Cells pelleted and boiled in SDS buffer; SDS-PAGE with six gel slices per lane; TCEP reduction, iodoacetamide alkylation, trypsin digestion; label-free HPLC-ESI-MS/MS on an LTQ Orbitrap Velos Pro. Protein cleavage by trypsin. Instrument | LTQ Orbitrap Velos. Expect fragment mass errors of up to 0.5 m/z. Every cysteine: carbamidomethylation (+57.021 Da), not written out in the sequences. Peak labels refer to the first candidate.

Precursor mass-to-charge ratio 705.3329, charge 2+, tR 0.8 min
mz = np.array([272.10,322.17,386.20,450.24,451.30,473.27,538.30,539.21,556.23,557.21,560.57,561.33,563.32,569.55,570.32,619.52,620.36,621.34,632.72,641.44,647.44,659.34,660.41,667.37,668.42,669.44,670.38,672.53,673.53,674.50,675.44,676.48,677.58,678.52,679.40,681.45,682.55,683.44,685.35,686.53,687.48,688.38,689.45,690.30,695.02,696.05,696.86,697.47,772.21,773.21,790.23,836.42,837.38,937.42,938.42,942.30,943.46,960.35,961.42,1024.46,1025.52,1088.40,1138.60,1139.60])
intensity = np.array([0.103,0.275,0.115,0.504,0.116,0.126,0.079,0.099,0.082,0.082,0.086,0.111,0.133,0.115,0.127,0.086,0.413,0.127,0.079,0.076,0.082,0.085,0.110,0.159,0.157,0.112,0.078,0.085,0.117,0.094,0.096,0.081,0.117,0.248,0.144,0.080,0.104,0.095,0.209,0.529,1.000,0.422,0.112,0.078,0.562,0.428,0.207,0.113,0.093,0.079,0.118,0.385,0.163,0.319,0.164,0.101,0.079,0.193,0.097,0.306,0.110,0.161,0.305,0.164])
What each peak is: y_2+ 322.17, y_3+ 450.24, y_4+ 563.32, y_5+ 620.36, y_7+ 836.42, y_8+ 937.42, y_9+ 1024.46, y_10+ 1138.60, y_11++ 619.52, b_3+ 272.10, b_4+ 386.20, b_5+ 473.27, b_8+ 790.23, b_10+ 960.35, b_11+ 1088.40, b_6-H2O+ 556.23, b_7-H2O+ 685.35, b_8-H2O+ 772.21, b_10-H2O+ 942.30, y_3+ isotope 451.30, y_5+ isotope 621.34, y_7+ isotope 837.38, y_8+ isotope 938.42, b_10+ isotope 961.42, y_9+ isotope 1025.52, y_10+ isotope 1139.60
Top hit: DGVNSTESGLQFR
Probability correct: 0.99
Formula: C58H92N18O23
Error: -5.0 ppm
Share of listed intensity explained: 43%
Cleavages seen: 9 of 12
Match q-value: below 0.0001
Neutral mass: 1408.651 Da